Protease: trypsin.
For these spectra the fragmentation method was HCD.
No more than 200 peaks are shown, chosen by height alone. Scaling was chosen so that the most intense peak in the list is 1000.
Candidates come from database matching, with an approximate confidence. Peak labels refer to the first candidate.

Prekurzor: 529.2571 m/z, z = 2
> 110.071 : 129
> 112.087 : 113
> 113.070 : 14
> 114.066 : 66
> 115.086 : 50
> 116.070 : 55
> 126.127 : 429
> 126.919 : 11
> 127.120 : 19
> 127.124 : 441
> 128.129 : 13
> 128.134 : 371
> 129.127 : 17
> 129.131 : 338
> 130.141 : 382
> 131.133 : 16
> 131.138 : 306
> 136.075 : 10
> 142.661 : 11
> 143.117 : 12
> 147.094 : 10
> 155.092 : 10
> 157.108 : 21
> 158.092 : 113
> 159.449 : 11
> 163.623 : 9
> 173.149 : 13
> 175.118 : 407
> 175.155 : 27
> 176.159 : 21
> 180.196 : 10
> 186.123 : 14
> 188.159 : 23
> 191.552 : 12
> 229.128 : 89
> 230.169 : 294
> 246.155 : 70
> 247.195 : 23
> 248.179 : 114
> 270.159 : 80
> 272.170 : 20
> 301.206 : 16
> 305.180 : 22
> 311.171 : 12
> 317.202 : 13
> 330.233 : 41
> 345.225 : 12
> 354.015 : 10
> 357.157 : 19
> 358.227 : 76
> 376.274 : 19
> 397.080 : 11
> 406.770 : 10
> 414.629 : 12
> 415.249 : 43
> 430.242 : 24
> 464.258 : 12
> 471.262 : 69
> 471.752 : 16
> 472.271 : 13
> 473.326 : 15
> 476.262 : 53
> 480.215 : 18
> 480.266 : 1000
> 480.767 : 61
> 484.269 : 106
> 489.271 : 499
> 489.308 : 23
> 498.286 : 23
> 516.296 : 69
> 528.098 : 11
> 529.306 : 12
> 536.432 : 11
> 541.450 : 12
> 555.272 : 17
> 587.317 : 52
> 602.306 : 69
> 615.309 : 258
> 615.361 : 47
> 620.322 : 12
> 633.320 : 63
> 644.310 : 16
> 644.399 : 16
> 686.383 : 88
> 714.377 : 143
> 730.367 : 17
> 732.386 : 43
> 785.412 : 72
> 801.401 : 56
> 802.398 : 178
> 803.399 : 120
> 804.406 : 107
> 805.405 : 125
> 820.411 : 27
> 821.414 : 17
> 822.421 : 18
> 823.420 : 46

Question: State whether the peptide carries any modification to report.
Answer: Yes. Modification entry: a TMT 6/10/11-plex tag on the N-terminus and phosphorylation on S3.

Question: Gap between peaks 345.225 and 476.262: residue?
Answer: Delta = 131.037; match: methionine (M) (residue mass 131.040).

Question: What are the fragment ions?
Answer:
175.118	y1 +R
246.155	y2 +A
345.225	y3 +V
476.262	y4 +M
358.227	b1 +[TMT6plex]-Q
415.249	b2 +G
157.108	y1-H2O
158.092	y1-NH3
229.128	y2-NH3
602.306	y6-H3PO4
484.269	b3-H3PO4
615.309	b4-H3PO4
714.377	b5-H3PO4
785.412	b6-H3PO4
330.233	a1
480.266	parent-H3PO4++
112.087	immonium R-NH3
230.169	cleaved tag
126.127	reporter ion
127.120	reporter ion
127.124	reporter ion
128.129	reporter ion
128.134	reporter ion
129.127	reporter ion
129.131	reporter ion
130.141	reporter ion
131.133	reporter ion
131.138	reporter ion
480.767	parent-H3PO4++ iso1

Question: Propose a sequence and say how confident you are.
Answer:
1) [TMT6plex]-QGS[Phospho]MVAR (0.99)

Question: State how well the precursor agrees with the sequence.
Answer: Taking 529.2568 as the calculated m/z, the error equals +0.6 ppm.

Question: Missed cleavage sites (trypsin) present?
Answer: There are none.

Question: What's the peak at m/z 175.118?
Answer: m/z 175.118 corresponds to y1, i.e. the last residue (R), charge 1+.